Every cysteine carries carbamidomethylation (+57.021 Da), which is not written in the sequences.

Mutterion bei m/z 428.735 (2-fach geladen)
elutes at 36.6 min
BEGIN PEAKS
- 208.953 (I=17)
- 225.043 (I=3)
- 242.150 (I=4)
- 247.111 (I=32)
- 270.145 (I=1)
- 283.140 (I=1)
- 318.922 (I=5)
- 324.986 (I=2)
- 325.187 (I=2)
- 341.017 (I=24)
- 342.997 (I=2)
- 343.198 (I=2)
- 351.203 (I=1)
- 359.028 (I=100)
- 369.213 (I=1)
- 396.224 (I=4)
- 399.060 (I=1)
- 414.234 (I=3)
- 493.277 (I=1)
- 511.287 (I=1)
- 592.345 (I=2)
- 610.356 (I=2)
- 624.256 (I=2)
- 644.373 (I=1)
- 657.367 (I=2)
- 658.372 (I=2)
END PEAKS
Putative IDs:
1. LQTAPVPM - 0.99
PTMs: none
Formula: C38H65N9O11S
Calculated monoisotopic mass: 855.4524 Da
Intensity explained: 25%
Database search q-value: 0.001
Protein match: Microtubule-associated protein tau (MAPT, P10636)
Position in protein: 560-567
Species: Homo sapiens
Measured neutral mass: 855.455 Da
Cleavage: one end was not made by the enzyme
Fragment matches:
247.111,y2
242.150,b2
343.198,b3
414.234,b4
511.287,b5
610.356,b6
325.187,b3-18
396.224,b4-18
493.277,b5-18
592.345,b6-18
270.145,internal-TAP
369.213,internal-TAPV

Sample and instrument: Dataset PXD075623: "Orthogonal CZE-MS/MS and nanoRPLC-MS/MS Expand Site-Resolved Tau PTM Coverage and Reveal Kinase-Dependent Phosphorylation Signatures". Organism of origin: Homo sapiens. Sample details: material: recombinant tau protein; treatment: GSK3β in vitro phosphorylation; tau isoform: 2N4R. The proteins were cleaved with trypsin. For these measurements the instrument was Orbitrap Exploris 480 and fragmentation was done by HCD.